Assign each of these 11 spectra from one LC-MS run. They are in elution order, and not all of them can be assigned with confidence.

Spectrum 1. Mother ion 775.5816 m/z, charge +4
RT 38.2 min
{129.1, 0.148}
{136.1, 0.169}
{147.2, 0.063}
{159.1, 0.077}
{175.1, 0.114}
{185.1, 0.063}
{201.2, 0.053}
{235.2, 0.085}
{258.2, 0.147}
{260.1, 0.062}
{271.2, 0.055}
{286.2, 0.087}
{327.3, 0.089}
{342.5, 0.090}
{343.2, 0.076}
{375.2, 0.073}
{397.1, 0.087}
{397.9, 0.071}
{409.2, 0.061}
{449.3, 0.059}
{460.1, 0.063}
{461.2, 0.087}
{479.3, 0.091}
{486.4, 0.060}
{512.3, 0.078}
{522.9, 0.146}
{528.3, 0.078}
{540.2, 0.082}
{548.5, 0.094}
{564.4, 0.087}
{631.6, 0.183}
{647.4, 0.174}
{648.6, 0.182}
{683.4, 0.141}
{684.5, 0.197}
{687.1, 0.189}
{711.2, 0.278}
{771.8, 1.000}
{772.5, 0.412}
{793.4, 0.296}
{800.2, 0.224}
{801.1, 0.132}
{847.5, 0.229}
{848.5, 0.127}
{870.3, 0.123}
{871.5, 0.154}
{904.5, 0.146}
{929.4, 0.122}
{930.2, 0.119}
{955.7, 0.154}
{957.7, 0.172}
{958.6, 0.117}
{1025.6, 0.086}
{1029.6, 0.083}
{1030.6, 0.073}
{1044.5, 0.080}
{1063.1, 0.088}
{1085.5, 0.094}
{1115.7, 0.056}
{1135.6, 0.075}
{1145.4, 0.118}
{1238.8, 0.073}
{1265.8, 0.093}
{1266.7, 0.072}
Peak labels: {"175.1": "y1+", "271.2": "b2+", "375.2": "y3+", "479.3": "y9++", "512.3": "y4+", "522.9": "y10++", "683.4": "y13++", "684.5": "y6+", "793.4": "y22+++", "957.7": "y9+", "958.6": "y9+ isotope", "1044.5": "y10+", "1063.1": "b19-H2O++", "1115.7": "b20++", "1238.8": "y23++"}
ID: NRHCLVNM(ox)QTSCSFD(-h2o)SSFSSGEGDHSLR
Estimated confidence: doubtful, 30%
Not ruled out: NRHCLVNM(ox)QTSCS(-h2o)FDSSFSSGEGDHSLR (doubtful, 25%); NRHCLVNM(ox)QTS(-h2o)CSFDSSFSSGEGDHSLR (doubtful, 15%); NRHCLVNM(ox)QT(-h2o)SCSFDSSFSSGEGDHSLR (doubtful, 10%); anything else (doubtful, 20%)
Neutral mass: 3098.297 Da

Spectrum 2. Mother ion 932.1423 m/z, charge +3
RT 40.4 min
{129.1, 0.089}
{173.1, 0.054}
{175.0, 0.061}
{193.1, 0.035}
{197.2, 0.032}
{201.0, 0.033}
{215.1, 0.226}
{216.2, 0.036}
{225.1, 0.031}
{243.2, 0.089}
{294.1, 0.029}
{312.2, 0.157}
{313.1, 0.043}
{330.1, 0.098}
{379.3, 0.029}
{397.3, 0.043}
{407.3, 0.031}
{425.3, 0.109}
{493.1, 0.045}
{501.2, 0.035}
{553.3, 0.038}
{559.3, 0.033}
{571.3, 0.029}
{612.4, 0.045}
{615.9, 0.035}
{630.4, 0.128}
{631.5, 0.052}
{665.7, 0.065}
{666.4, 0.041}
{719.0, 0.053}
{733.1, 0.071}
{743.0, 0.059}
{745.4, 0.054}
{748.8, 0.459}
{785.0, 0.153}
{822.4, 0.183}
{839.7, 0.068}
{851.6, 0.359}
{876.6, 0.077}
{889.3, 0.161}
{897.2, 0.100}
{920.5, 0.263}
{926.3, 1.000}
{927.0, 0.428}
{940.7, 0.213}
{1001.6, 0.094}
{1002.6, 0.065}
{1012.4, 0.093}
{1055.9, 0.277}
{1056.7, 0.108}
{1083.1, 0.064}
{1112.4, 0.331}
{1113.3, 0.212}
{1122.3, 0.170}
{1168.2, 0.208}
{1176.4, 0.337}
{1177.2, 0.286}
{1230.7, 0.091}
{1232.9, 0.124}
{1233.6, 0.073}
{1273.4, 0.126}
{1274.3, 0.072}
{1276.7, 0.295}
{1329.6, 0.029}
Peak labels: {"175.0": "y1+", "215.1": "a2+", "225.1": "b2-H2O+", "243.2": "b2+", "312.2": "b3-H2O+", "330.1": "b3+", "425.3": "b4-H2O+", "501.2": "y8++", "553.3": "b5-H2O+", "571.3": "b5+", "612.4": "y5-H2O+", "615.9": "y10++", "630.4": "y5+", "631.5": "y5+ isotope", "665.7": "y11++", "745.4": "y6+", "785.0": "y19+++", "822.4": "y20+++", "851.6": "y21+++", "876.6": "y14++", "889.3": "y22+++", "897.2": "b15++ or b8-NH3+", "926.3": "precursor-H2O+++", "1001.6": "y8+", "1002.6": "y8+ isotope", "1055.9": "y17++", "1083.1": "b18++", "1112.4": "y18++", "1176.4": "y19++", "1230.7": "y10+", "1232.9": "y20++", "1276.7": "y21++", "1329.6": "y11+"}
ID: ELSIQIDDERQ(deam)HVNDQKDQLTLR
Estimated confidence: leaning, 65%
Not ruled out: ELSIQIDDERQHVNDQKDQLTLR picked at isotope +1 (doubtful, 15%); ELSIQIDDER(cit)QHVNDQKDQLTLR (doubtful, 5%); anything else (doubtful, 15%)
From protein: Cingulin (Cgn, P59242) | Location: 1072-1094 | Neutral mass: 2793.405 Da

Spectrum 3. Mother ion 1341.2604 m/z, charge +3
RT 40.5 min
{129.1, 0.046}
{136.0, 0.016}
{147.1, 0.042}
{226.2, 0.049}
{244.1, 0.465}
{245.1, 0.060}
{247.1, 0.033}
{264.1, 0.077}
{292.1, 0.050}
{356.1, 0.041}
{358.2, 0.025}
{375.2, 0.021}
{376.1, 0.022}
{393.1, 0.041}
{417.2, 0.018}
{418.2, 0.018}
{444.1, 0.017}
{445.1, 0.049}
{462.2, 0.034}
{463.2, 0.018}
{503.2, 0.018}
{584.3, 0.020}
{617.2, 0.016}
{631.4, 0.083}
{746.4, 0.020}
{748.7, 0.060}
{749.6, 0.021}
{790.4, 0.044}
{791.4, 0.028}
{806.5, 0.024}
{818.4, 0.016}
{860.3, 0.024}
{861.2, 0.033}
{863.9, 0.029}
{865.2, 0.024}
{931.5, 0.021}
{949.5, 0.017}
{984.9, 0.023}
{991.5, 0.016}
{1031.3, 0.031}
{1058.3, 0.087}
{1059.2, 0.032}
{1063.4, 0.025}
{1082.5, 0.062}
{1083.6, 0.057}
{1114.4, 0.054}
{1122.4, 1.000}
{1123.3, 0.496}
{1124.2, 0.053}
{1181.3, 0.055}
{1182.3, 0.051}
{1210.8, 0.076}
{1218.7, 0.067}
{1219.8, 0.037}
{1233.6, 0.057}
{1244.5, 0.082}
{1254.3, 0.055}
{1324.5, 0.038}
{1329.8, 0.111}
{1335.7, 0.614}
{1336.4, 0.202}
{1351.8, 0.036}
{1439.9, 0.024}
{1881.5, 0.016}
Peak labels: {"129.1": "y1-H2O+", "136.0": "imm(Y)", "147.1": "y1+", "226.2": "y2-H2O+", "244.1": "y2+", "264.1": "a2+", "292.1": "b2+", "375.2": "b3-H2O+", "376.1": "b3-NH3+", "393.1": "b3+", "462.2": "b4-H2O+", "503.2": "y5+", "631.4": "y7+", "746.4": "y8+", "860.3": "y10+", "1031.3": "y20++", "1063.4": "b9+", "1181.3": "y33+++", "1244.5": "b11-H2O+"}
ID: QYTSPEEIDAQLQAEKQKANEEDEQEEGGDGASGDPK picked at isotope +1
Estimated confidence: tentative, 60%
Not ruled out: QYTSPEEIDAQLQAEKQKAN(deam)EEDEQEEGGDGASGDPK (doubtful, 5%); QYTSPEEIDAQLQAEKQKANEEDEQ(deam)EEGGDGASGDPK (doubtful, 5%); QYTSPEEIDAQLQAEKQ(deam)KANEEDEQEEGGDGASGDPK (doubtful, 5%); anything else (doubtful, 25%)
Neutral mass: 4020.759 Da (M+1 peak)

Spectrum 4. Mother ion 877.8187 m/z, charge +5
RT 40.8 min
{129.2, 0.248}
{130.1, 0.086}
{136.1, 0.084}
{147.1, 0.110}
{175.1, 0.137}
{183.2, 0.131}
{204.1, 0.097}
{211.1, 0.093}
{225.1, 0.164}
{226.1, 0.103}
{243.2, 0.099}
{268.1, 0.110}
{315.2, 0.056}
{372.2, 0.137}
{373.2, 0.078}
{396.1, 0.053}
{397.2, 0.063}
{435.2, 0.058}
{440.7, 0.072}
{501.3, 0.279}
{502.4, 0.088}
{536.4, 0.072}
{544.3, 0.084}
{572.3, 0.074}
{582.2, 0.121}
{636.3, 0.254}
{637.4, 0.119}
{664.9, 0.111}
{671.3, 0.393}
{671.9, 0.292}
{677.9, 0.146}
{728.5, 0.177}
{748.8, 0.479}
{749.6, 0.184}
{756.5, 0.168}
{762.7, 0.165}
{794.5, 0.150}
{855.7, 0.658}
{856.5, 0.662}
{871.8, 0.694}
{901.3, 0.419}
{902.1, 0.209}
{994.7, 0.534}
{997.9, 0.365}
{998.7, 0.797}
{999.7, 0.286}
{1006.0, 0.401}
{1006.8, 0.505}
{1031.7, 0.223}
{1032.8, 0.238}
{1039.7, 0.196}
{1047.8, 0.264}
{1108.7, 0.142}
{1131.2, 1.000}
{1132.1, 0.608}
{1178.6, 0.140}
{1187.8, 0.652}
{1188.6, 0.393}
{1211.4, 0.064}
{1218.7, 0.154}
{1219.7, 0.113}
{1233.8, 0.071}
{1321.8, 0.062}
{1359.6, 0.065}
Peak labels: {"129.2": "b3++ or y1-H2O+", "147.1": "y1+", "243.2": "y2-NH3+", "396.1": "y6++", "397.2": "y3+", "501.3": "b9++", "901.3": "y16++", "1006.0": "y18++", "1131.2": "b21++", "1178.6": "b22-H2O++", "1187.8": "b22++", "1218.7": "y10+", "1219.7": "y10+ isotope"}
ID: KGATEEEQQDSGSEPRGDEDDIPLGPQSNVSLLDQHQHLK picked at isotope +1
Estimated confidence: fairly confident, 85%
Not ruled out: anything else (doubtful, 15%)
Mods: none | From protein: Probable ATP-dependent RNA helicase DDX41 (Ddx41, Q91VN6) | Location: 56-95 | Neutral mass: 4384.057 Da (M+1 peak) | Stretches of unproven order: K1-Q9, D10-D21, P23-L24, G25-V30, S31-D34, Q35-Q37, H38-L39

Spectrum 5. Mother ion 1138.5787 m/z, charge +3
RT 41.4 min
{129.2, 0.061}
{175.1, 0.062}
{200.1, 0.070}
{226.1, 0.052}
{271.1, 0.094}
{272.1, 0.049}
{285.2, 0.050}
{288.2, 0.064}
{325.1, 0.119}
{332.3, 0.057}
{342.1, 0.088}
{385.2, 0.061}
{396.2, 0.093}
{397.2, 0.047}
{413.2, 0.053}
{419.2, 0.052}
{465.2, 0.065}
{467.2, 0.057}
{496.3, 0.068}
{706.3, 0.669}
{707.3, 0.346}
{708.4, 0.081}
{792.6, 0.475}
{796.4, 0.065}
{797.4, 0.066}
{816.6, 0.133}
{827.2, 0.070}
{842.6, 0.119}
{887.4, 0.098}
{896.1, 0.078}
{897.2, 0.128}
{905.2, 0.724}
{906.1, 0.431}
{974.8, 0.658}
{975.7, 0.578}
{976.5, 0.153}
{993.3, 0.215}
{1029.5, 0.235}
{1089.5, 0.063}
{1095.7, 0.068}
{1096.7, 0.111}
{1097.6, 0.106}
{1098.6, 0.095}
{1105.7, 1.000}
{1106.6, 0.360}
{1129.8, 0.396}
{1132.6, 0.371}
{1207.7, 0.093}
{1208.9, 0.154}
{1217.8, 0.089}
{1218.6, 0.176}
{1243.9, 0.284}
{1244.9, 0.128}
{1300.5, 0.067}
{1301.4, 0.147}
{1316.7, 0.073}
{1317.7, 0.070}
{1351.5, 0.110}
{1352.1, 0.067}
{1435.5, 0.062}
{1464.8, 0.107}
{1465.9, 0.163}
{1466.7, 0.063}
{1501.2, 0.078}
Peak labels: {"129.2": "y1-H2O+", "200.1": "b2+", "271.1": "b3+", "325.1": "b4-NH3+", "342.1": "b4+", "385.2": "a5+", "396.2": "b5-NH3+", "413.2": "b5+", "465.2": "y4+", "796.4": "b9-H2O+", "797.4": "b9-NH3+", "1129.8": "y21++", "1132.6": "y10+", "1208.9": "y23++", "1243.9": "y24++", "1316.7": "y12+", "1317.7": "y12+ isotope", "1351.5": "y26++", "1465.9": "y28++", "1501.2": "y29++"}
ID: QAAAAATQTIAASQNAAISN(deam)KNPSAQQQLVQSCK
Estimated confidence: doubtful, 10%
Not ruled out: QAAAAATQTIAASQNAAISNKN(deam)PSAQQQLVQSCK (doubtful, 10%); QAAAAATQTIAASQ(deam)NAAISNKNPSAQQQLVQSCK (doubtful, 10%); QAAAAATQTIAASQN(deam)AAISNKNPSAQQQLVQSCK (doubtful, 10%); anything else (tentative, 60%)
Neutral mass: 3412.714 Da

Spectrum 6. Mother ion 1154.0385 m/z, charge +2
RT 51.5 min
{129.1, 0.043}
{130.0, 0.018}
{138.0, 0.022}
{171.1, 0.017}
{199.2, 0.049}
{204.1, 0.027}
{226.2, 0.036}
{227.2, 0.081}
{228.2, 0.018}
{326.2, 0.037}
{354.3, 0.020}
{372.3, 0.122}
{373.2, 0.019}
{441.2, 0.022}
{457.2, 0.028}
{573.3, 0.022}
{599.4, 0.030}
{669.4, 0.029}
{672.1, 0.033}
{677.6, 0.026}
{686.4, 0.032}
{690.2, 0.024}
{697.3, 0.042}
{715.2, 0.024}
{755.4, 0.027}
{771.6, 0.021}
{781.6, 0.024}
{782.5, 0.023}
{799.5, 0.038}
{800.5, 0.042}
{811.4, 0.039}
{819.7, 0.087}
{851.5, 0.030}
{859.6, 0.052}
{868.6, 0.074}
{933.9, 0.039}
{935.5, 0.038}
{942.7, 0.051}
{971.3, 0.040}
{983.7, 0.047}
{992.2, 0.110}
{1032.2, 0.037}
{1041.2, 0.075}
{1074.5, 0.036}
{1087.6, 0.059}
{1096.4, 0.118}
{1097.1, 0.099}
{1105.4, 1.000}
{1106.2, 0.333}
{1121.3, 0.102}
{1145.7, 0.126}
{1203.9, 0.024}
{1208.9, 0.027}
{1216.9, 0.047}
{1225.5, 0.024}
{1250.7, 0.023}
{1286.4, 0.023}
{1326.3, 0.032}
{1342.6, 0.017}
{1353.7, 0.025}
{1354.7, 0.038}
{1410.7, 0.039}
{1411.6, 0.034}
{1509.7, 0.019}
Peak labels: {"129.1": "y1-H2O+", "199.2": "a2+", "227.2": "b2+", "326.2": "b3+", "354.3": "y3-H2O+", "372.3": "y3+", "373.2": "y3+ isotope", "441.2": "y4-H3PO4+", "457.2": "b4+", "599.4": "y6-H3PO4+", "669.4": "b6-NH3+", "686.4": "b6+", "697.3": "y6+", "771.6": "a7+", "781.6": "b7-H2O+", "799.5": "b7+", "811.4": "y14++", "819.7": "y15-H3PO4++", "868.6": "y15++", "935.5": "b9-H2O+", "942.7": "y17-H3PO4++", "992.2": "y18-H3PO4++", "1041.2": "y18++", "1105.4": "precursor-H3PO4++", "1225.5": "y10+", "1353.7": "y12-H3PO4+", "1354.7": "y11+", "1410.7": "y13-H3PO4+", "1411.6": "y13-H3PO4+ isotope"}
ID: LIVMDNLGPEQERDTGS(ph)PQK
Estimated confidence: fairly confident, 95%
Mods: phosphorylation on S17 | From protein: Sipa1l3 protein (Sipa1l3, Q4VBF3) | Location: 560-579 | Neutral mass: 2306.062 Da | Stretches of unproven order: G8-P9, Q11-D14, T15-S17, P18-K20

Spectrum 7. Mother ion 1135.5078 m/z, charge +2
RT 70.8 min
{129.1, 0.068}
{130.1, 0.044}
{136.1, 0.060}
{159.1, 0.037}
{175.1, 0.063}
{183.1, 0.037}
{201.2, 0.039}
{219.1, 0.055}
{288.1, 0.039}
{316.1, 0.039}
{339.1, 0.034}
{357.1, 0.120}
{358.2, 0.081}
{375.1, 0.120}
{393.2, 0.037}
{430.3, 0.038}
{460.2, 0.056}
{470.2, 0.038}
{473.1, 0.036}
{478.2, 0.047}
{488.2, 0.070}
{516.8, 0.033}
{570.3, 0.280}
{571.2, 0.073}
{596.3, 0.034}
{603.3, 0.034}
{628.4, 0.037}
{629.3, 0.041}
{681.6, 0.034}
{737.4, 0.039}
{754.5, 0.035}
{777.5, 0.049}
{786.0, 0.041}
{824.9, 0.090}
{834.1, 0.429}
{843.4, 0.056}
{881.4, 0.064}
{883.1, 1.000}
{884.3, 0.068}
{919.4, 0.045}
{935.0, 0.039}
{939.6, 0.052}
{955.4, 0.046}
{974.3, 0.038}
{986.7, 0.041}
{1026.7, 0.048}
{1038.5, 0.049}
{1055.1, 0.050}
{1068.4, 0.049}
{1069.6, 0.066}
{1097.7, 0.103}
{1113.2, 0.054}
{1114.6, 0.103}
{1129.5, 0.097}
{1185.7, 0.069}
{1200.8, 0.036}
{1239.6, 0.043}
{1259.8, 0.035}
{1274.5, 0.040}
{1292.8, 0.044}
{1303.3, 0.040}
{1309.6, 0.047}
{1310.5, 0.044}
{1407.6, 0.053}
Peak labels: {"136.1": "imm(Y)", "175.1": "y1+", "201.2": "b2-H2O+", "219.1": "b2+", "288.1": "b3-H2O+", "375.1": "b4-H2O+", "393.2": "b4+", "473.1": "y5+", "478.2": "a5+", "488.2": "b5-H2O+", "570.3": "y6+", "571.2": "y6+ isotope", "603.3": "b6+", "834.1": "y18-H3PO4++", "881.4": "y9+", "883.1": "y18++", "939.6": "y19++", "1239.6": "y13+", "1309.6": "y15-H3PO4+", "1310.5": "y15-H3PO4+ isotope", "1407.6": "y15+"}
ID: SMSSIPPYPASSLAGSS(ph)PPGSGR
Estimated confidence: fairly confident, 95%
Mods: phosphorylation on S17 | From protein: Liprin-alpha 1 (Ppfia1, B8QI33) | Location: 701-723 | Neutral mass: 2269.001 Da | Stretches of unproven order: S1-M2, P7-Y8, P9-A10, S11-A14, G15-S17, P19-G22

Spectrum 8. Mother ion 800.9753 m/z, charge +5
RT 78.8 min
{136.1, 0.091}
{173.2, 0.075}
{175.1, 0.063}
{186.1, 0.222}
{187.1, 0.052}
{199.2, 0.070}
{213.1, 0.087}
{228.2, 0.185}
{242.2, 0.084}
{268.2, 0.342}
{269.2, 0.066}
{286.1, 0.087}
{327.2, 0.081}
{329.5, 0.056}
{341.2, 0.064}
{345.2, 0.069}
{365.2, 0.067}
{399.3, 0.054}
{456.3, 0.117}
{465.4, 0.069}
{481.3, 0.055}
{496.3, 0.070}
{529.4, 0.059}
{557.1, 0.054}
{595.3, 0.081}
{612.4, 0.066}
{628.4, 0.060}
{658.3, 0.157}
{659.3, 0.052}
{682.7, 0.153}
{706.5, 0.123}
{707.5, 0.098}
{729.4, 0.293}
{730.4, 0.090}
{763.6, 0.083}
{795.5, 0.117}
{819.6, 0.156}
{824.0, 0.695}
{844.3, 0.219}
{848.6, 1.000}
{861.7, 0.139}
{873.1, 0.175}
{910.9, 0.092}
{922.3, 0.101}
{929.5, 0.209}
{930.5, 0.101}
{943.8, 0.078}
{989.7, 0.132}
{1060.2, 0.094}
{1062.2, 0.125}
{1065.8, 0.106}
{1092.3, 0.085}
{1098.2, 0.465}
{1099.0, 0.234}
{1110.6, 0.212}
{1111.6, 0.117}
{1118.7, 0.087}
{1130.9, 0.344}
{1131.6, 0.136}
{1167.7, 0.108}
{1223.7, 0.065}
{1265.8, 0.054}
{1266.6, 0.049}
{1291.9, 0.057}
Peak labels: {"173.2": "b2+", "175.1": "y1+", "268.2": "b3-H2O+", "286.1": "b3+ or y5++", "365.2": "y7++", "399.3": "b4+", "456.3": "y4+", "465.4": "y9++", "496.3": "b5-NH3+", "529.4": "y10++", "595.3": "b6-NH3+", "612.4": "b6+", "658.3": "y6+", "659.3": "y6+ isotope", "729.4": "y7+", "730.4": "y7+ isotope", "861.7": "y24+++", "929.5": "y9+", "930.5": "y9+ isotope", "1060.2": "y29+++", "1098.2": "y30+++ or y31-H3PO4+++", "1130.9": "y31+++", "1291.9": "y24++"}
ID: ATLLNVPDLS(ph)DSIHSANASERDDISEIQSLASDHSGR
Estimated confidence: doubtful, 20%
Not ruled out: ATLLNVPDLSDS(ph)IHSANASERDDISEIQSLASDHSGR (doubtful, 20%); ATLLNVPDLSDSIHSANASERDDIS(ph)EIQSLASDHSGR (doubtful, 15%); ATLLNVPDLSDSIHS(ph)ANASERDDISEIQSLASDHSGR (doubtful, 15%); anything else (doubtful, 30%)
Neutral mass: 3999.840 Da

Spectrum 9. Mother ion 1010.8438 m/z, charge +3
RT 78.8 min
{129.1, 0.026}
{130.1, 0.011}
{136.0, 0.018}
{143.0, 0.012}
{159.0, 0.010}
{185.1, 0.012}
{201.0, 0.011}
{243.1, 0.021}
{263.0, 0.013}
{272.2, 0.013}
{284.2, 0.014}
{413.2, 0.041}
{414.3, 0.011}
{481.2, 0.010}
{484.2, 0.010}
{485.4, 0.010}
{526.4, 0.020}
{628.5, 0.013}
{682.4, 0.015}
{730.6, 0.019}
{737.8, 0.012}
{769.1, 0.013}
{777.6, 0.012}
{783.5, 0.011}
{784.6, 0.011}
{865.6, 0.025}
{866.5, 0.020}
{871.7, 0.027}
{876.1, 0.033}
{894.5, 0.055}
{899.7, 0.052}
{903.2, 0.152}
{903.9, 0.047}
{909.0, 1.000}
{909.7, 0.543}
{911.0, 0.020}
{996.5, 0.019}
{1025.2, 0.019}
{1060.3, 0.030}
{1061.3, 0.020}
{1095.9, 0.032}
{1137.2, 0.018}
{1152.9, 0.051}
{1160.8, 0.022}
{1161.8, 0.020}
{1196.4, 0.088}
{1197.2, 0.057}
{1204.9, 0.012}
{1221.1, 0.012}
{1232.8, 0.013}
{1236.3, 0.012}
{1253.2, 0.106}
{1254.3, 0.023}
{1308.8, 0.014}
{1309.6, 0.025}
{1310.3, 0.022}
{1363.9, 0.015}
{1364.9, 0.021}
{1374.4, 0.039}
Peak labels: {"871.7": "y8+", "894.5": "b9-NH3+", "1152.9": "b12+", "1160.8": "y11+"}
ID: QGPQGEKGEAGLPGPPGTVIGTMPLGEKGDR
Estimated confidence: doubtful, 20%
Not ruled out: LTTLRPGGAQ(deam)DPEHKMVSQASDIQGAGHK (doubtful, 10%); LTTLRPGGAQDPEHKMVSQASDIQGAGHK picked at isotope +1 (doubtful, 5%); anything else (leaning, 65%)
Neutral mass: 3029.510 Da

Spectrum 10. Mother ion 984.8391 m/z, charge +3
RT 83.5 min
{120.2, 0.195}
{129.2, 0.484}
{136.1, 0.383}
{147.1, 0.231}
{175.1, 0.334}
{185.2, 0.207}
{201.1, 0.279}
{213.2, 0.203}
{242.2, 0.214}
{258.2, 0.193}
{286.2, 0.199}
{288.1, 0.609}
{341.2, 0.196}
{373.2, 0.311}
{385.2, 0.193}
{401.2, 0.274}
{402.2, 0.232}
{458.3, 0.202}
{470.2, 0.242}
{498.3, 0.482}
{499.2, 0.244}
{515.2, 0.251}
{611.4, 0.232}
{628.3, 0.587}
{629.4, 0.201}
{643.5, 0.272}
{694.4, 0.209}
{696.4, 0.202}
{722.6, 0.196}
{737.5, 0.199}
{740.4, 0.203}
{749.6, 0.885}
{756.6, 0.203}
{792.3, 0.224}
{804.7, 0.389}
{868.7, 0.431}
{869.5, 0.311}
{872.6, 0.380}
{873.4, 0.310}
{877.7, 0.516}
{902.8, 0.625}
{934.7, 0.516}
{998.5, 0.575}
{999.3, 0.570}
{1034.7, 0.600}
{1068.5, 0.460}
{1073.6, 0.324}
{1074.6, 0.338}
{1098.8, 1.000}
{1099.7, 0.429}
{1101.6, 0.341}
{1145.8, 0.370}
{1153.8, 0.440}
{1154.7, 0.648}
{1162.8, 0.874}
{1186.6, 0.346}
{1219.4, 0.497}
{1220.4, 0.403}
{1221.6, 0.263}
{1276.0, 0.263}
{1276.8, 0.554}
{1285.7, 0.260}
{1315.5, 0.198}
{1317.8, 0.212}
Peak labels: none
ID: none found
Neutral mass: 2951.495 Da

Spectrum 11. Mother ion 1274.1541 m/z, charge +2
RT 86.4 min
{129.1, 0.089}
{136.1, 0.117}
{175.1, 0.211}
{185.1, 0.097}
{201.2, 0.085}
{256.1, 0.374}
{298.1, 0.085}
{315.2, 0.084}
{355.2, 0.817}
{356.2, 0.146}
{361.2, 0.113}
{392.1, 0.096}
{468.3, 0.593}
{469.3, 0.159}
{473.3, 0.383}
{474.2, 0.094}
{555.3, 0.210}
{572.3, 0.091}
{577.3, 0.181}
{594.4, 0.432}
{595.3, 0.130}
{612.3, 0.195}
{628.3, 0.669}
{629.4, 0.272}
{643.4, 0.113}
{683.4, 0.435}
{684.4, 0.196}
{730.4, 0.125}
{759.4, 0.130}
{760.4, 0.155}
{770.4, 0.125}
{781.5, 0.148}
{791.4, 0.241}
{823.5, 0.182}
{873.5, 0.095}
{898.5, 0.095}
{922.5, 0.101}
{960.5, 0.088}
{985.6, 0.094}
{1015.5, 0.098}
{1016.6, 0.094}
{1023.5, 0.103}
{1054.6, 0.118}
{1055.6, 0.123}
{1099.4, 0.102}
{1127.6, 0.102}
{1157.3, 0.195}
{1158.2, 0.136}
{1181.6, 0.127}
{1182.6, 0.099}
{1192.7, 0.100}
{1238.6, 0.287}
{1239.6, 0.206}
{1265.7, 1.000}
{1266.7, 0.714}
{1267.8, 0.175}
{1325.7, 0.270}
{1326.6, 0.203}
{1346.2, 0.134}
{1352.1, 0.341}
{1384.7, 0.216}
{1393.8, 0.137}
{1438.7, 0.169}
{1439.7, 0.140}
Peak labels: {"175.1": "y1+", "473.3": "y5+", "474.2": "y5+ isotope", "555.3": "y6-NH3+", "572.3": "y6+", "643.4": "y7+", "730.4": "y8+", "781.5": "y19++", "1054.6": "y12+", "1055.6": "a13+", "1181.6": "y29++", "1265.7": "y15+", "1266.7": "y15+ isotope", "1393.8": "y17+"}
ID: (carb)-AAAVLSGASAGSPAGAPGGPGGLSAVGSGPR
Estimated confidence: doubtful, 25%
Not ruled out: anything else (leaning, 75%)
Neutral mass: 2546.294 Da

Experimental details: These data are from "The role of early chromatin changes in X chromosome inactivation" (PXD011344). The sample analysed here came from Mus musculus. Sample conditions: strain: TX1072 female embryonic stem cell line or derived clone; material: embryonic stem cell nuclear extract; extract: anti-FLAG immunoprecipitation, on-bead digest. Proteins were digested with trypsin. Mass spectrometer: Orbitrap Fusion. Fragmentation method: HCD. MS2 resolution: low (0.5 m/z tolerance).